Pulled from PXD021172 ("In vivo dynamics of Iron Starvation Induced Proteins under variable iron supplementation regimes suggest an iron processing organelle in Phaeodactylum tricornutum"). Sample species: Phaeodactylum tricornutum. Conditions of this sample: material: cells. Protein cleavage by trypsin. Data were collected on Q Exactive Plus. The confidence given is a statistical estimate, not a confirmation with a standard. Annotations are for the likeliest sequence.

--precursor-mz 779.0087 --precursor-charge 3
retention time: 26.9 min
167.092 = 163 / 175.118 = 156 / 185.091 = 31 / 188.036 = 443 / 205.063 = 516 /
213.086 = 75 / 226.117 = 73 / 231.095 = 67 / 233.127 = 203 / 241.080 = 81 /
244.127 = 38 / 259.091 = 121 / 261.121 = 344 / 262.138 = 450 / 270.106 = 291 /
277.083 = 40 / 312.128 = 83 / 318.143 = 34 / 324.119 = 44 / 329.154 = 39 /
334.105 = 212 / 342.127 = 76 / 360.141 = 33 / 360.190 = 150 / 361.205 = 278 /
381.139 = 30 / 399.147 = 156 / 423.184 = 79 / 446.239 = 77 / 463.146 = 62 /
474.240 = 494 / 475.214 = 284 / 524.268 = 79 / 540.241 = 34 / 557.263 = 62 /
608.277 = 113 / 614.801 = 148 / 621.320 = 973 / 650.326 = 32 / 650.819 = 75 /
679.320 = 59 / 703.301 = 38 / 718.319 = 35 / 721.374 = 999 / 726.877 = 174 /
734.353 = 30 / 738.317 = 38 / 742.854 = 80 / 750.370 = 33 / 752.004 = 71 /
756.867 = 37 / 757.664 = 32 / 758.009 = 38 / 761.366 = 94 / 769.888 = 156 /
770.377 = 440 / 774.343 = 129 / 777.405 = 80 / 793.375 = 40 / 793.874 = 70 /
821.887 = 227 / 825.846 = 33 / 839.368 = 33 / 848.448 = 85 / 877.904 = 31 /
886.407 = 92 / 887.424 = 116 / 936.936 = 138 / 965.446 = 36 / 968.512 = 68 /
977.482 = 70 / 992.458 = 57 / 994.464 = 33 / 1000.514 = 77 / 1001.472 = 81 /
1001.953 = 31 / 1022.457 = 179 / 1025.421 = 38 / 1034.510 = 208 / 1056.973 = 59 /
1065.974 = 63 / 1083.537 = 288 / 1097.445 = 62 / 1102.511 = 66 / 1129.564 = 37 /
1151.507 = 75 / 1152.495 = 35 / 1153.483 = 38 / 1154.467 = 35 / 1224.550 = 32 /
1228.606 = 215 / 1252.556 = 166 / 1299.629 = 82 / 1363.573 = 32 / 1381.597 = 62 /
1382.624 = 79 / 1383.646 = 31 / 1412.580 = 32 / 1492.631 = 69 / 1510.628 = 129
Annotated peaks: y5 (621.320), b2 (205.063), y2 (262.138), b3-CH4SO (270.106), PYVD internal (475.214), y3 (361.205), y16++ (821.887), y11 (1228.606), b3 (334.105), y10 (1034.510), b4-CH4SO (399.147), VPY internal (360.190), y11++ (614.801), y18++ (936.936), y17++ (886.407), y8 (848.448), y12 (1299.629), y14++ (742.854), y7 (777.405), y4 (524.268), y9 (977.482), y15++ isotope (793.874), y20++ (1065.974), b4 (463.146), y20-H2O++ (1056.973), y19-H2O++ (992.458), y15++ (793.375), y2-H2O (244.127), y12++ (650.326), y17-NH3++ (877.904), y14-NH3++ (734.353)
Likeliest peptide: GM(ox)EETEGTNAAH(cam)GEAGVPYVDK
Assignment confidence: 0.90
Mods: oxidation on M2 and carbamidomethylation on H12; Calculated monoisotopic mass: 2334.0070 Da; Precursor error: -1.2 ppm; Share of listed intensity explained: 42%; Backbone bonds with an ion: 17 of 21; Source protein: Transketolase (PTTT1_LOCUS46362, A0A8J9SVE5); Location: 269-290; Species: Phaeodactylum tricornutum; Precursor neutral mass: 2334.004 Da